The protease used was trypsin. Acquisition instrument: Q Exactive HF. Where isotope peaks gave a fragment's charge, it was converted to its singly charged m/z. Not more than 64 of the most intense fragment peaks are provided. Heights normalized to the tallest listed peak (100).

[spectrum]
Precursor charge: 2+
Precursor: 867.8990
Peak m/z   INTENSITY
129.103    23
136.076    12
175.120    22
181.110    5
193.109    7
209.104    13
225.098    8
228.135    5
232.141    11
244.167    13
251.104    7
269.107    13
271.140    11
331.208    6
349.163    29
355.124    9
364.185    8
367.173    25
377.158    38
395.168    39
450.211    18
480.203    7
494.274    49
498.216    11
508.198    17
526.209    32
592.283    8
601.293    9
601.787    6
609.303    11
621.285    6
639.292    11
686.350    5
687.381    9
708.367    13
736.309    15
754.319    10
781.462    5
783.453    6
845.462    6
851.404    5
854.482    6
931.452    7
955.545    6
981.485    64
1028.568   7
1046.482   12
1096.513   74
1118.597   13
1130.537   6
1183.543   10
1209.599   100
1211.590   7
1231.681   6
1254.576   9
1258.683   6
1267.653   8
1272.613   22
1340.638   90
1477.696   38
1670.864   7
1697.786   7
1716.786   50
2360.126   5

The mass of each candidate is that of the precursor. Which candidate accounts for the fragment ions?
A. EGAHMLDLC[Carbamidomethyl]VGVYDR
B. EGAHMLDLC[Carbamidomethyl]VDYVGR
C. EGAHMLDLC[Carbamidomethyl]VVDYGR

Option B. Matched ions (b and y): 13 for A, 15 for B and 13 for C.

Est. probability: 99%
Fragment assignments: {"1209.599": "y10", "1340.638": "y11", "1096.513": "y9", "981.485": "y8", "494.274": "y4", "395.168": "b4", "377.158": "b4-H2O", "1477.696": "y12", "526.209": "b5", "367.173": "a4", "175.120": "y1", "508.198": "b5-H2O", "736.309": "b7-H2O", "269.107": "int. HM", "708.367": "y6", "209.104": "int. AH", "136.076": "Y immonium", "232.141": "y2", "639.292": "b6", "498.216": "a5", "609.303": "y5", "754.319": "b7", "621.285": "b6-H2O", "331.208": "y3", "181.110": "int. AH-CO"}